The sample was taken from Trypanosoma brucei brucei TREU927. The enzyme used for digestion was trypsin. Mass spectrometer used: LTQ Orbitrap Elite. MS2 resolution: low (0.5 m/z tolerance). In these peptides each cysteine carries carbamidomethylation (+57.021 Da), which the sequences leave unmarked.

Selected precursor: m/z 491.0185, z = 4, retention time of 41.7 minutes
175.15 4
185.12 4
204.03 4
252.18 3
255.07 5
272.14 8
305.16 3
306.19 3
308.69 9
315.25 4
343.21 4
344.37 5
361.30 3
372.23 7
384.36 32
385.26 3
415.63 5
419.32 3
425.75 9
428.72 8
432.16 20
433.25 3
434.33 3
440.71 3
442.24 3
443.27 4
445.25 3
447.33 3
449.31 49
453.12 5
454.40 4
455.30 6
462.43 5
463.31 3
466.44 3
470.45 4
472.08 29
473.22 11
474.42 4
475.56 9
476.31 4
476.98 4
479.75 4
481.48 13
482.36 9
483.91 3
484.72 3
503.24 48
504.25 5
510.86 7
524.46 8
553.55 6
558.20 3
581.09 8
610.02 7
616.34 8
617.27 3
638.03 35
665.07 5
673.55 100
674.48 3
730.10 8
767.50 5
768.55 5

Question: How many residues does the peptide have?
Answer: 18 residues.

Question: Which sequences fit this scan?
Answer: ALHAGHYALLINALACPR
ID confidence: secure
Close rivals: -

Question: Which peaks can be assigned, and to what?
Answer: 175.15 is y1; 272.14 is y2; 432.16 is y3; 503.24 is y4; 616.34 is y5; 308.69 is y5++; 185.12 is b2; 524.46 is b10++; 581.09 is b11++; 638.03 is b12++; 425.75 is b12+++; 673.55 is b13++; 449.31 is b13+++; 730.10 is b14++; 433.25 is y3 M+1; 504.25 is y4 M+1; 617.27 is y5 M+1

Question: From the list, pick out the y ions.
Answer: y1, y2, y3, y4 and y5.

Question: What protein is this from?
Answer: Pentacotripeptide-repeat region of PRORP domain-containing protein (Tb03.5L5.360, Q580V1), residues 118 to 135.